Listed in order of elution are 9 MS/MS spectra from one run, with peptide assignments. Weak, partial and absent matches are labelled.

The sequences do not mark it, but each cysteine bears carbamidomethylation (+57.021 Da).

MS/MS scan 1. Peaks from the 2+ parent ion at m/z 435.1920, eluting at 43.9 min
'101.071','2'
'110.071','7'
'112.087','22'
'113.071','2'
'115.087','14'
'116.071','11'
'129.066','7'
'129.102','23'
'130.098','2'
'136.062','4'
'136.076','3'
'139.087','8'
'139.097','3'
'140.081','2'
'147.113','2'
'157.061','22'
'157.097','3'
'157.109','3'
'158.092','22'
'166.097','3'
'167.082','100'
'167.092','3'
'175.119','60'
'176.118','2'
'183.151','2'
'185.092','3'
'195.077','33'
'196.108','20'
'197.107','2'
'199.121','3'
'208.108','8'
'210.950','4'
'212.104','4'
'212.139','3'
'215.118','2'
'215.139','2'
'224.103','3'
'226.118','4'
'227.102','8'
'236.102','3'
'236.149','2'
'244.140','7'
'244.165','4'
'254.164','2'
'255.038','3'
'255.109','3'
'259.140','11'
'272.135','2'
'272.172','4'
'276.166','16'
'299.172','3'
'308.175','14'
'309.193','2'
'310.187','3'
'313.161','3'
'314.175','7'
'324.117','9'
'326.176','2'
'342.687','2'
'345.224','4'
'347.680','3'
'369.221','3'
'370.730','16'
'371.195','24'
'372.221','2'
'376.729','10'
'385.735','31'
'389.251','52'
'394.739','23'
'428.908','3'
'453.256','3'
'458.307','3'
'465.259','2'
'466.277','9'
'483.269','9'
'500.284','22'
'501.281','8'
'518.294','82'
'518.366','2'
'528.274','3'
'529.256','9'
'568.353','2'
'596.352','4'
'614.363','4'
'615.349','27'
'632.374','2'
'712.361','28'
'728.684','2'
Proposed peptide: SS[Phospho]PELTR, probability 95%
PTMs: phosphorylation on S2 | Taxon: Homo sapiens
Peak labels:
m/z 518.294: y4
m/z 175.119: y1
m/z 389.251: y3
m/z 615.349: y5
m/z 158.092: y1-NH3
m/z 112.087: imm(R-NH3)
m/z 157.061: b2-H3PO4
m/z 500.284: y4-H2O
m/z 276.166: y2
m/z 308.175: y5 2+
m/z 259.140: y2-NH3
m/z 255.038: b2
m/z 157.109: y1-H2O
m/z 299.172: y5-H2O 2+
m/z 342.687: y6-H3PO4 2+
m/z 372.221: y3-NH3

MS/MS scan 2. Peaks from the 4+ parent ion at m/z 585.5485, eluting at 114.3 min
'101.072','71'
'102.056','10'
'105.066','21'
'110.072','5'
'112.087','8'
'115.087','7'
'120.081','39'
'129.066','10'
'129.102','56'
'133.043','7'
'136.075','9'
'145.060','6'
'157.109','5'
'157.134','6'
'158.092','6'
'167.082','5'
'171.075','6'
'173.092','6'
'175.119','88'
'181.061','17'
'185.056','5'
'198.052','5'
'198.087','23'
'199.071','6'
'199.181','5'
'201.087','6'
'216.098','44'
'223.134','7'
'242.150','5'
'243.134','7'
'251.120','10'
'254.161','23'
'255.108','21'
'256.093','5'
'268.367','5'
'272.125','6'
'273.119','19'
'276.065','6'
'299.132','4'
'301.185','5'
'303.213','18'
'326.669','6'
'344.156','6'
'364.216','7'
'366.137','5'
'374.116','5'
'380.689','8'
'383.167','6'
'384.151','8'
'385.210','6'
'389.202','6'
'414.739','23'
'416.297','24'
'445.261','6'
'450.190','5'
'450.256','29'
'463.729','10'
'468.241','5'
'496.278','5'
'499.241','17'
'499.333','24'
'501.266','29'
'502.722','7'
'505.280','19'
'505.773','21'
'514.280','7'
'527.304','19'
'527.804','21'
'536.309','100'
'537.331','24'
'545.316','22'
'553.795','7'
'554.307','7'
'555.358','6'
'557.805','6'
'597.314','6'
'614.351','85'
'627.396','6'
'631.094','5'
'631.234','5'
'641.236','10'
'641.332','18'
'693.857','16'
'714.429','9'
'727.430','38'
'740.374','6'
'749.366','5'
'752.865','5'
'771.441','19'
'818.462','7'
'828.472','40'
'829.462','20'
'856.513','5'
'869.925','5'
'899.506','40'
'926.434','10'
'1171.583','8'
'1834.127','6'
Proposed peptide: KTAAELLQSQGSQAGGSQT[Phospho]LKR, probability 95%
PTMs: phosphorylation on T19 | Taxon: Homo sapiens
Peak labels:
m/z 175.119: y1
m/z 614.351: b6
m/z 101.072: imm(Q)
m/z 828.472: y8-H3PO4
m/z 899.506: y9-H3PO4
m/z 727.430: b7
m/z 501.266: b5
m/z 450.256: y9-H3PO4 2+
m/z 499.333: y4-H3PO4
m/z 416.297: y3
m/z 414.739: y8-H3PO4 2+
m/z 255.108: SQG-H2O internal
m/z 273.119: SQG internal
m/z 771.441: y7-H3PO4
m/z 303.213: y2
m/z 499.241: y9 2+
m/z 693.857: y14-H3PO4 2+
m/z 926.434: y8
m/z 102.056: imm(E)
m/z 463.729: y8 2+
m/z 714.429: y6-H3PO4
m/z 112.087: imm(R-NH3)
m/z 364.216: b7 2+
m/z 514.280: y10-H3PO4 2+
m/z 557.805: y11-H3PO4 2+
m/z 344.156: QSQ internal
m/z 597.314: y4
m/z 272.125: AAE internal
m/z 158.092: y1-NH3
m/z 385.210: AAEL internal
m/z 627.396: y5-H3PO4
m/z 301.185: b3
m/z 157.109: y1-H2O

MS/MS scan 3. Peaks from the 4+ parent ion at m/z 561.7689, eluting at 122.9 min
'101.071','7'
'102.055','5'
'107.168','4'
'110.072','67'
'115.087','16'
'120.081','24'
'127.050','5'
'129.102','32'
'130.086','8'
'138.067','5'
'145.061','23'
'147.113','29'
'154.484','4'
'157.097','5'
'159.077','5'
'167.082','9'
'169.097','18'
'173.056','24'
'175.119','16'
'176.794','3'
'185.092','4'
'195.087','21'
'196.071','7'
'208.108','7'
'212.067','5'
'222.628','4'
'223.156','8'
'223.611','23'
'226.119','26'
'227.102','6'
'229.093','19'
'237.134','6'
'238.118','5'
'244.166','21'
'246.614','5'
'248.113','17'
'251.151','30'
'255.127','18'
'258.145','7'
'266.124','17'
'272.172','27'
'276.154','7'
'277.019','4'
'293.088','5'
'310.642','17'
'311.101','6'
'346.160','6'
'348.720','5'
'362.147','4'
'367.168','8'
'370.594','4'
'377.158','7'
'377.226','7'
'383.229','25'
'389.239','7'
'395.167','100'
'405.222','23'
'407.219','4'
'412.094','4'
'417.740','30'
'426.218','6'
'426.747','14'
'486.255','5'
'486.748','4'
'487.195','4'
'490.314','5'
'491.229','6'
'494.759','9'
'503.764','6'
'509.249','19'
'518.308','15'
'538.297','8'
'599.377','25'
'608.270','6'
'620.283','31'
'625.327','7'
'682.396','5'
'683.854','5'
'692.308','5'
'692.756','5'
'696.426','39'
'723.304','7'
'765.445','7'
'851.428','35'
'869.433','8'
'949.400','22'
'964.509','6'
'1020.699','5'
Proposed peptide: HGAEPQASPAVHLPESPQS[Phospho]PK, probability 75% / HGAEPQASPAVHLPES[Phospho]PQSPK, probability 25%
Taxon: Homo sapiens
Peak labels, assuming the first:
m/z 395.167: b4
m/z 110.072: imm(H)
m/z 851.428: y8-H3PO4
m/z 129.102: y1-H2O
m/z 620.283: b6
m/z 147.113: y1
m/z 405.222: PAVH internal
m/z 949.400: y8
m/z 244.166: y2
m/z 195.087: b2
m/z 248.113: b3-H2O
m/z 310.642: b6 2+
m/z 266.124: b3
m/z 518.308: PAVHL internal
m/z 538.297: y5-H3PO4
m/z 130.086: y1-NH3
m/z 377.158: b4-H2O
m/z 625.327: y6-H3PO4
m/z 101.071: imm(Q)
m/z 723.304: y6
m/z 346.160: b7 2+
m/z 426.218: y8-H3PO4 2+
m/z 964.509: y9-H3PO4
m/z 157.097: y3-H3PO4 2+
m/z 246.614: b5 2+
m/z 102.055: imm(E)

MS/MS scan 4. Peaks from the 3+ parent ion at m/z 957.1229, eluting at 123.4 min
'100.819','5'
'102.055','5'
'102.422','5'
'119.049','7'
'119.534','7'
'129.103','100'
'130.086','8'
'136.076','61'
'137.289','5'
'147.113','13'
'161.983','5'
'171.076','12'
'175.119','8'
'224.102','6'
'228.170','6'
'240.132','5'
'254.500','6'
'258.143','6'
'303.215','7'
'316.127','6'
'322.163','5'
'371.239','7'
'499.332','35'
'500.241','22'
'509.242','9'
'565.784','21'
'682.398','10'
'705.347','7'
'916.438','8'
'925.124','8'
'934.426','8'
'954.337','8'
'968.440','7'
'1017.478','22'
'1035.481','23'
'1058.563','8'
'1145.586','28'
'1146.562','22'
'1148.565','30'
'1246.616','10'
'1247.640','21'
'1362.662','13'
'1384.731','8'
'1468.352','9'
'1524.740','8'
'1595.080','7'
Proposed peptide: KVTGTEGSSSTLVDYTSTSSTGGS[Phospho]PVRK, probability 85%
PTMs: phosphorylation on S24 | Taxon: Homo sapiens
Peak labels:
m/z 129.103: y1-H2O
m/z 136.076: imm(Y)
m/z 499.332: y4
m/z 1148.565: b12
m/z 1145.586: y12-H3PO4
m/z 1035.481: b11
m/z 1017.478: b11-H2O
m/z 565.784: b12-H2O 2+
m/z 1247.640: b13
m/z 147.113: y1
m/z 1362.662: b14
m/z 1246.616: y13-H3PO4
m/z 682.398: y7-H3PO4
m/z 509.242: b11-H2O 2+
m/z 1058.563: y11-H3PO4
m/z 916.438: b10-H2O
m/z 130.086: y1-NH3
m/z 934.426: b10
m/z 1524.740: y15-H3PO4
m/z 303.215: y2
m/z 705.347: y6-H2O
m/z 968.440: y9
m/z 228.170: b2
m/z 258.143: VTG internal
m/z 240.132: VTG-H2O internal
m/z 102.055: imm(E)

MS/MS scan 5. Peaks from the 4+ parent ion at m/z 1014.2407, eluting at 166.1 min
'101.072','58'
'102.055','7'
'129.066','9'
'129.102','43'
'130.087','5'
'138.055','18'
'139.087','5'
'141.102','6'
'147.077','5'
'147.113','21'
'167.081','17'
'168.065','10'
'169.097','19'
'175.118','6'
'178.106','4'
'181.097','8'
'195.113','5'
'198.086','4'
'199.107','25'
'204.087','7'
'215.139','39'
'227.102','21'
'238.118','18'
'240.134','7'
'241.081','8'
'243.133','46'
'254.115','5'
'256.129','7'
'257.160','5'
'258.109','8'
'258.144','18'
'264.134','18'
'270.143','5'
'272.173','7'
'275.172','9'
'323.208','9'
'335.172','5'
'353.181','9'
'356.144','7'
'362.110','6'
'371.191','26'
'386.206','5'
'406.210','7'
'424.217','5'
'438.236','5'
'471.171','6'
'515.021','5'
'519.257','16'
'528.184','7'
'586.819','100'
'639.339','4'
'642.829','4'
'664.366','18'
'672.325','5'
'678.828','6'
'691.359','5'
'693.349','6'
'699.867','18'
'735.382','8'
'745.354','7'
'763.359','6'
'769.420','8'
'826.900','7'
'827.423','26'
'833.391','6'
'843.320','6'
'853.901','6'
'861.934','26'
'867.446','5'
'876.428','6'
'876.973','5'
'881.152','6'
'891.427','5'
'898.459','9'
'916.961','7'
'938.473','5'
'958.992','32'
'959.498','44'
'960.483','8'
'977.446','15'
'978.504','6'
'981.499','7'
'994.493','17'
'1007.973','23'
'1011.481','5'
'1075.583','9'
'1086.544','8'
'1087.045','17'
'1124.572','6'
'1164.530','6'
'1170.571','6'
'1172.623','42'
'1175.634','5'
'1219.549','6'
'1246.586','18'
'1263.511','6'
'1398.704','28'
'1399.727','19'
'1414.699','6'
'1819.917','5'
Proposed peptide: LEQPEEDKYSKPTAPAPSAPPS[Phospho]PSAPEPPKADLFEQK, probability 90%
PTMs: phosphorylation on S22 | Taxon: Homo sapiens
Peak labels:
m/z 586.819: y10 2+
m/z 101.072: imm(Q)
m/z 243.133: b2
m/z 959.498: y18-H3PO4 2+ iso1
m/z 129.102: y1-H2O
m/z 1172.623: y10
m/z 215.139: a2
m/z 958.992: y18-H3PO4 2+
m/z 1398.704: y12
m/z 371.191: b3
m/z 861.934: y16-H3PO4 2+
m/z 827.423: y15 2+
m/z 199.107: PT internal
m/z 1007.973: y18 2+
m/z 227.102: PE internal
m/z 147.113: y1
m/z 169.097: AP internal
m/z 238.118: APS-H2O internal
m/z 258.144: y2-NH3
m/z 699.867: y12 2+
m/z 664.366: y5
m/z 1246.586: y24-NH3 2+
m/z 994.493: y19-H3PO4 2+
m/z 1087.045: y21-H3PO4 2+ iso1
m/z 323.208: PPK internal
m/z 1075.583: y9
m/z 353.181: b3-H2O
m/z 275.172: y2
m/z 1086.544: y21-H3PO4 2+
m/z 258.109: EQ internal
m/z 181.097: PT-H2O internal
m/z 735.382: y13 2+
m/z 240.134: APA internal
m/z 356.144: PEE internal
m/z 102.055: imm(E)
m/z 256.129: APS internal
m/z 471.171: PEED internal
m/z 362.110: PPS[Phospho] internal
m/z 1219.549: b10
m/z 141.102: AP-CO internal
m/z 833.391: b23 3+
m/z 195.113: PP internal
m/z 1819.917: y17-H3PO4
m/z 1011.481: b19-H2O 2+
m/z 270.143: PTA internal
m/z 257.160: y2-H2O
m/z 438.236: PTAPA internal
m/z 130.087: y1-NH3
m/z 424.217: PAPSA internal
m/z 691.359: y12-NH3 2+
m/z 386.206: y3-H2O
m/z 672.325: y18 3+
m/z 642.829: y11-NH3 2+

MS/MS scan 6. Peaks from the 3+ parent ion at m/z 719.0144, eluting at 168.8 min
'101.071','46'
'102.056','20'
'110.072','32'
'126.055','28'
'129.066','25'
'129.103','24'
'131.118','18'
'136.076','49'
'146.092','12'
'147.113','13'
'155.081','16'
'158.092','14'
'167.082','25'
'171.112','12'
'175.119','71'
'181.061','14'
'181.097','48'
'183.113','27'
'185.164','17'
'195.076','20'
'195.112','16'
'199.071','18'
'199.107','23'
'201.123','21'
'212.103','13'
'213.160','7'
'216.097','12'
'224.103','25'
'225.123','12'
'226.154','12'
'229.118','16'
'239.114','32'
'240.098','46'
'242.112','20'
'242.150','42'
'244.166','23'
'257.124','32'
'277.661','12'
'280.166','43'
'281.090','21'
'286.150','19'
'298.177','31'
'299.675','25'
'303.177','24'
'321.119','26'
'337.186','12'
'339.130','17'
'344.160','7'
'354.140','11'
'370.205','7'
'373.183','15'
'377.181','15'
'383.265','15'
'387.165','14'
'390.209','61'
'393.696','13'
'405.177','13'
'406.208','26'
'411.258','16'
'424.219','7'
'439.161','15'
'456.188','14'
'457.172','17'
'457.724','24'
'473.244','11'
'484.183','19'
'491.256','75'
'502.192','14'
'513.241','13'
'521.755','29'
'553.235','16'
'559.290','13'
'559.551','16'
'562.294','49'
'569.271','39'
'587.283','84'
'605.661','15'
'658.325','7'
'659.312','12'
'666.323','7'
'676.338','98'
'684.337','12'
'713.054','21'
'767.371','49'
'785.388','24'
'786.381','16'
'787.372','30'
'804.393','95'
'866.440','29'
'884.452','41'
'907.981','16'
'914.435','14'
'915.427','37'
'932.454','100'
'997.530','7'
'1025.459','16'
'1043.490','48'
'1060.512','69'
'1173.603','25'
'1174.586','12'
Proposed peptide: LSPGS[Phospho]YPTVIQQQNATSQR, probability 50% / LS[Phospho]PGSYPTVIQQQNATSQR, probability 35% / LSPGSYPT[Phospho]VIQQQNATSQR, probability 10%
Taxon: Homo sapiens
Peak labels, assuming the first:
m/z 932.454: y8
m/z 676.338: y6
m/z 804.393: y7
m/z 587.283: b6-H3PO4
m/z 491.256: y4
m/z 175.119: y1
m/z 1060.512: y9
m/z 390.209: y3
m/z 136.076: imm(Y)
m/z 562.294: y5
m/z 181.097: PT-H2O internal
m/z 1043.490: y9-NH3
m/z 101.071: imm(Q)
m/z 280.166: b3-H2O
m/z 242.150: IQ internal
m/z 884.452: b9-H3PO4
m/z 915.427: y8-NH3
m/z 257.124: QQ internal
m/z 298.177: b3
m/z 787.372: y7-NH3
m/z 521.755: y9-H2O 2+
m/z 183.113: b2-H2O
m/z 1173.603: y10
m/z 224.103: SPG-H2O internal
m/z 785.388: b8-H3PO4
m/z 457.724: y8-H2O 2+
m/z 303.177: y2
m/z 199.107: PT internal
m/z 201.123: b2
m/z 242.112: SPG internal
m/z 286.150: y2-NH3
m/z 185.164: VI-CO internal
m/z 786.381: y7-H2O
m/z 155.081: PG internal
m/z 411.258: PTVI internal
m/z 373.183: y3-NH3
m/z 158.092: y1-NH3
m/z 393.696: y7-H2O 2+
m/z 171.112: PT-CO internal
m/z 659.312: y6-NH3
m/z 684.337: b7-H3PO4
m/z 216.097: SQ internal
m/z 337.186: b4-H2O
m/z 473.244: y4-H2O
m/z 424.219: b5-H3PO4
m/z 213.160: VI internal
m/z 658.325: y6-H2O
m/z 997.530: b10-H3PO4

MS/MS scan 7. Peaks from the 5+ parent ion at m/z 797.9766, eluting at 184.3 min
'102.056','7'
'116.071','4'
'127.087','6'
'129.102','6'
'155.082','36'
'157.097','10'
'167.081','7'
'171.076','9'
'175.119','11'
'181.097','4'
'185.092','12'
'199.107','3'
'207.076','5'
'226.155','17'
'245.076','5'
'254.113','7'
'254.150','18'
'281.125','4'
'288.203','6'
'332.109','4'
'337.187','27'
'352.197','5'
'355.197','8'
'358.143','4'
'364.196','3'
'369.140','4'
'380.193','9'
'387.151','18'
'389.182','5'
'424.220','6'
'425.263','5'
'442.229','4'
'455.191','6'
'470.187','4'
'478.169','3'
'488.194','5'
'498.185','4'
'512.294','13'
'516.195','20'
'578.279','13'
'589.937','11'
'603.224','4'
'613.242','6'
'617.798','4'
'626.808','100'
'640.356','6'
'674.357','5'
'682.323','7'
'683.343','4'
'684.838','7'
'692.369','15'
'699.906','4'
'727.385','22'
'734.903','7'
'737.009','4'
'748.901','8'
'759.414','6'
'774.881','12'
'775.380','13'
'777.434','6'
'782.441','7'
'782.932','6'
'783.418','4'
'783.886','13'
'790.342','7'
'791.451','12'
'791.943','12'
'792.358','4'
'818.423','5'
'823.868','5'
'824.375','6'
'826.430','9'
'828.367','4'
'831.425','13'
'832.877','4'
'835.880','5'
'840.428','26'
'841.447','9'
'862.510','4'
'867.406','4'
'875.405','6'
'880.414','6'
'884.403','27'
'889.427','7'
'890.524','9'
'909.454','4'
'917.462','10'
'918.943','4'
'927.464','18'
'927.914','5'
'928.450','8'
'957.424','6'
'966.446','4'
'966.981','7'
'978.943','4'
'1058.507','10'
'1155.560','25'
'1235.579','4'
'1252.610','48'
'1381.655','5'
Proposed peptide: NS[Phospho]PVTKT[Phospho]PPRDLPTIPGVTSPSSDEPPMEASQSHLR, probability 80% / NS[Phospho]PVT[Phospho]KTPPRDLPTIPGVTSPSSDEPPMEASQSHLR, probability 20%
Taxon: Homo sapiens
Peak labels, assuming the first:
m/z 626.808: y11 2+
m/z 1252.610: y11
m/z 155.082: PG internal
m/z 884.403: y16 2+
m/z 840.428: b15-H3PO4 2+
m/z 1155.560: y10
m/z 727.385: y6
m/z 516.195: PSSDE internal
m/z 387.151: PSSD internal
m/z 927.464: y8
m/z 254.150: PGV internal
m/z 512.294: y4
m/z 578.279: y10 2+
m/z 783.886: b14-H3PO4 2+
m/z 185.092: SP internal
m/z 589.937: y16 3+
m/z 175.119: y1
m/z 157.097: GV internal
m/z 917.462: b17-H3PO4 2+
m/z 1058.507: y9
m/z 380.193: b4-H3PO4
m/z 355.197: PGVT internal
m/z 682.323: y12-H2O 2+
m/z 102.056: imm(E)
m/z 889.427: b15 2+
m/z 684.838: b12-H3PO4 2+
m/z 790.342: b7-H3PO4
m/z 167.081: SP-H2O internal
m/z 613.242: PSSDEP internal
m/z 875.405: y16-H2O 2+
m/z 640.356: y5
m/z 288.203: y2
m/z 129.102: GV-CO internal
m/z 127.087: PG-CO internal
m/z 880.414: b15-H2O 2+
m/z 824.375: b14-H2O 2+ iso1
m/z 835.880: y15 2+
m/z 927.914: y17 2+
m/z 425.263: y3
m/z 1381.655: y12
m/z 245.076: DE internal
m/z 823.868: b14-H2O 2+
m/z 832.877: b14 2+
m/z 442.229: PGVTS internal
m/z 181.097: PT-H2O internal
m/z 792.358: y14 2+
m/z 1235.579: y11-NH3
m/z 909.454: y8-H2O
m/z 332.109: SDE internal
m/z 966.446: b17 2+
m/z 358.143: PME internal
m/z 617.798: y11-H2O 2+
m/z 281.125: b3-H3PO4
m/z 737.009: y21 3+
m/z 199.107: PT internal
m/z 478.169: b4
m/z 364.196: y6 2+

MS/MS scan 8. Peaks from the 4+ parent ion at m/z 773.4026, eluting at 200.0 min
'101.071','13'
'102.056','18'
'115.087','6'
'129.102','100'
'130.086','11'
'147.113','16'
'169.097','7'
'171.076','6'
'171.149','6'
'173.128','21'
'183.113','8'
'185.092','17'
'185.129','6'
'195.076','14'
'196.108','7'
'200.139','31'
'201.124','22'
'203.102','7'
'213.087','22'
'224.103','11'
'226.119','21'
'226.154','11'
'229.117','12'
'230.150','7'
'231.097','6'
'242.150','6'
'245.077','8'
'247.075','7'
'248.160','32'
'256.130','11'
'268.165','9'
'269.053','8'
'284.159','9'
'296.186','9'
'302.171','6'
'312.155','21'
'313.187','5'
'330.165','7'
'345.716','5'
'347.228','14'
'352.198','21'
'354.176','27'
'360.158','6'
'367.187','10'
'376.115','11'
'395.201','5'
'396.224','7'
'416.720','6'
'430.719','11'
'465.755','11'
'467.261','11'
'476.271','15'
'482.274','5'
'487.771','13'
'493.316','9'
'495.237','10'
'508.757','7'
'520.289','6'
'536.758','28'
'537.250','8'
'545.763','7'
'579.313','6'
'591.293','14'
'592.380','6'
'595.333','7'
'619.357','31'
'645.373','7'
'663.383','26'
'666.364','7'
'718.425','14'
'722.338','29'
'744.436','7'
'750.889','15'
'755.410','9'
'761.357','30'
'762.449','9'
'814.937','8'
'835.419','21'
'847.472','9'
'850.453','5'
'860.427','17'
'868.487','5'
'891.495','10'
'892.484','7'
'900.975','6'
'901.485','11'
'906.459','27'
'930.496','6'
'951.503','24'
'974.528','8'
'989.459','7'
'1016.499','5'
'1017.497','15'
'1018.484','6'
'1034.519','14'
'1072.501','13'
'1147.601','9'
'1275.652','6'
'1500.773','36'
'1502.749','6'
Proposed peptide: TS[Phospho]PKPAVVETVTTAKPQQIQALMDEVTK, probability 90% / T[Phospho]SPKPAVVETVTTAKPQQIQALMDEVTK, probability 5%
PTMs: phosphorylation on S2 | Taxon: Homo sapiens
Peak labels, assuming the first:
m/z 129.102: y1-H2O
m/z 1500.773: y13
m/z 248.160: y2
m/z 200.139: AK internal
m/z 761.357: b7
m/z 722.338: y6
m/z 536.758: b10-H2O 2+
m/z 906.459: y8
m/z 354.176: PQQ internal
m/z 663.383: b7-H3PO4
m/z 951.503: y17 2+
m/z 213.087: ET-H2O internal
m/z 201.124: TV internal
m/z 173.128: TV-CO internal
m/z 835.419: y7
m/z 312.155: VET-H2O internal
m/z 226.119: PQ internal
m/z 102.056: imm(E)
m/z 185.092: TT-H2O internal
m/z 860.427: b8
m/z 147.113: y1
m/z 750.889: y13 2+
m/z 476.271: y4
m/z 1017.497: y9-NH3
m/z 347.228: y3
m/z 591.293: y5
m/z 1034.519: y9
m/z 101.071: imm(Q)
m/z 1072.501: b10-H2O
m/z 229.117: VE internal
m/z 130.086: y1-NH3
m/z 376.115: MDE internal
m/z 430.719: b8 2+
m/z 226.154: PK internal
m/z 467.261: PQQI internal
m/z 901.485: y16 2+ iso1
m/z 891.495: b9-H3PO4
m/z 495.237: b9 2+
m/z 493.316: PKPAV internal
m/z 762.449: b8-H3PO4
m/z 268.165: PAV internal
m/z 284.159: TVT-H2O internal
m/z 1147.601: y10
m/z 245.077: DE internal
m/z 183.113: TV-H2O internal
m/z 814.937: y14 2+
m/z 537.250: b10-NH3 2+
m/z 269.053: b2
m/z 203.102: TT internal
m/z 545.763: b10 2+
m/z 247.075: MD internal
m/z 169.097: PA internal
m/z 230.150: y2-H2O
m/z 330.165: VET internal
m/z 396.224: b4-H3PO4
m/z 508.757: y9-H2O 2+
m/z 242.150: QI internal
m/z 592.380: PKPAVV internal
m/z 900.975: y16 2+
m/z 1275.652: y11
m/z 171.076: b2-H3PO4
m/z 185.129: AL internal
m/z 302.171: TVT internal
m/z 360.158: LMD internal
m/z 231.097: ET internal
m/z 313.187: IQA internal
m/z 482.274: KPQQ internal
m/z 850.453: y15 2+
m/z 1016.499: y9-H2O

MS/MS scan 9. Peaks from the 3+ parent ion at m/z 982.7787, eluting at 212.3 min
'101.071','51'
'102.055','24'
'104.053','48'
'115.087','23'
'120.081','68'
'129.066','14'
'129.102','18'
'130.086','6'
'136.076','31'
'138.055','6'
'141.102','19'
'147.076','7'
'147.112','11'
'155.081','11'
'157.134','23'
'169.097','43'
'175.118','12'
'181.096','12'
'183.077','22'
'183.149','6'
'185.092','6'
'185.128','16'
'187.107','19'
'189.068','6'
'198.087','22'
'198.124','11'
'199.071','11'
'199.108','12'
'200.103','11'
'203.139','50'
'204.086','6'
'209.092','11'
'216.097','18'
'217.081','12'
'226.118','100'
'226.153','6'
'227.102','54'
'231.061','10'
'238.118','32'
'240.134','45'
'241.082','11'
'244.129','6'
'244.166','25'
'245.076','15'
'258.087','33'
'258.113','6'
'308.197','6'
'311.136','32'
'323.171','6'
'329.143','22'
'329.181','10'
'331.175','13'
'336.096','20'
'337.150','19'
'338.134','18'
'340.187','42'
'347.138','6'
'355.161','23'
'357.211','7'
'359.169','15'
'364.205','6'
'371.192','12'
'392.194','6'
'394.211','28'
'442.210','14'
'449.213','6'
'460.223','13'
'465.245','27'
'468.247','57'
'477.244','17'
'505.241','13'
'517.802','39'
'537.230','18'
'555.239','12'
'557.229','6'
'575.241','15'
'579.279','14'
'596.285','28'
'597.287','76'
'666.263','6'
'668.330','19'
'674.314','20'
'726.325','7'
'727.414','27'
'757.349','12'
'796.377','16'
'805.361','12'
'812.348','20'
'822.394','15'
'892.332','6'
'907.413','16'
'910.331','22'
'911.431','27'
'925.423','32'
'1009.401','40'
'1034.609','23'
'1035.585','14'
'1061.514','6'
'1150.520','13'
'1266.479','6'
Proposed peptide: EAQPELQEPQPAAPGT[Phospho]PGGFSEVMGSALA, probability 50% / EAQPELQEPQPAAPGTPGGFS[Phospho]EVMGSALA, probability 30% / EAQPELQEPQPAAPGTPGGFSEVMGS[Phospho]ALA, probability 10%
Taxon: Homo sapiens
Peak labels, assuming the first:
m/z 120.081: imm(F)
m/z 101.071: imm(Q)
m/z 203.139: y2
m/z 104.053: imm(M)
m/z 925.423: b8
m/z 311.136: b3-H2O
m/z 102.055: a1
m/z 329.143: b3
m/z 183.077: b2-H2O
m/z 668.330: b6
m/z 537.230: b5-H2O
m/z 185.128: y2-H2O
m/z 907.413: b8-H2O
m/z 796.377: b7
m/z 1150.520: b10
m/z 555.239: b5

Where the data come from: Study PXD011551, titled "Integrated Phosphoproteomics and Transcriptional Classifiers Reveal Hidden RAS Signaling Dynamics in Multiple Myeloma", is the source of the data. The sample comes from Homo sapiens. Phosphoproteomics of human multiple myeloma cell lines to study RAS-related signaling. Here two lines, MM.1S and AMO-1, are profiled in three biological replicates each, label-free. Recorded for this sample: health: multiple myeloma; strain: MM.1S; extract: phosphopeptide enrichment (Fe3+-IMAC). Cleaved with trypsin. Recorded with HCD fragmentation (instrument: Q Exactive Plus).